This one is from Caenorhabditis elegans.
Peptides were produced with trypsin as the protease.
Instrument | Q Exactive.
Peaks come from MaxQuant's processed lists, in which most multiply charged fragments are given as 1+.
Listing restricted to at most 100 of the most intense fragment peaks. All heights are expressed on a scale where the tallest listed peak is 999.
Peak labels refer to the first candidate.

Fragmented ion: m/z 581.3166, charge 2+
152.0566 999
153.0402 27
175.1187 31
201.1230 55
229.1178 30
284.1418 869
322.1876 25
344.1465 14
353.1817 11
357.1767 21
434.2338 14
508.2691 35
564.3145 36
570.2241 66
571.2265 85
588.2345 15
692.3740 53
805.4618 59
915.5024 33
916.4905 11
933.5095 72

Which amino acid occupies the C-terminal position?
R, that is, arginine.

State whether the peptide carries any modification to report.
No, nothing to report.

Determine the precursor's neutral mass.
A neutral mass of 1160.619 Da follows from (m/z − 1.00728) × 2.

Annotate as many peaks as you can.
175.1187 [y1], 201.1230 [a2], 229.1178 [b2], 322.1876 [y2], 357.1767 [b3], 564.3145 [y4], 692.3740 [y5], 805.4618 [y6], 915.5024 [y7-H2O], 916.4905 [y7-NH3], 933.5095 [y7]

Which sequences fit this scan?
VEQLQEIFR
Reliability: confident
Next best: none

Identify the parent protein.
Vitellogenin-5 (vit-5, P06125), residues 330 to 338.